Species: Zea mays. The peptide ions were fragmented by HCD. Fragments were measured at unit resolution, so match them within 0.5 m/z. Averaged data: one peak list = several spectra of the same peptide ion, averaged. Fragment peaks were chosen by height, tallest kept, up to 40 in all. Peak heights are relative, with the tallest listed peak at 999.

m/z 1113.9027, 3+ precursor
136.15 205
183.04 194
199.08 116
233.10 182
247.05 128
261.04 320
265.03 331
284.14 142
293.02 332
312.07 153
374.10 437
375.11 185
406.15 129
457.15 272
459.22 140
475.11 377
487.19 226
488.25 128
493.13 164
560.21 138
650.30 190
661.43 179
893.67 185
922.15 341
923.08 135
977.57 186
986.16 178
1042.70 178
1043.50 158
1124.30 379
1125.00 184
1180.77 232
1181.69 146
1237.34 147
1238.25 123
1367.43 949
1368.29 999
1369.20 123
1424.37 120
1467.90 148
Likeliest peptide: EYISLPYLLYLQ[Deamidated]GGPGFESPRPTEAGGWLK
Confidence in the match: 0.90
Mods: deamidation on Q12
Formula: C158H231N35O45
Backbone bonds with an ion: 11 of 29
Ions assigned:
* 1367.43 = y25++
* 1124.30 = y21++
* 475.11 = b4-H2O+
* 922.15 = y18++
* 293.02 = b2+
* 265.03 = a2+
* 1180.77 = y22++
* 136.15 = imm Y
* 977.57 = y19-H2O++
* 893.67 = y17++
* 1042.70 = y20++
* 986.16 = y19++
* 493.13 = b4+
* 1467.90 = y27++
* 1237.34 = y23++ or b10-H2O+
* 560.21 = y5+
* 406.15 = b3+
* 247.05 = b4++
* 1424.37 = y26++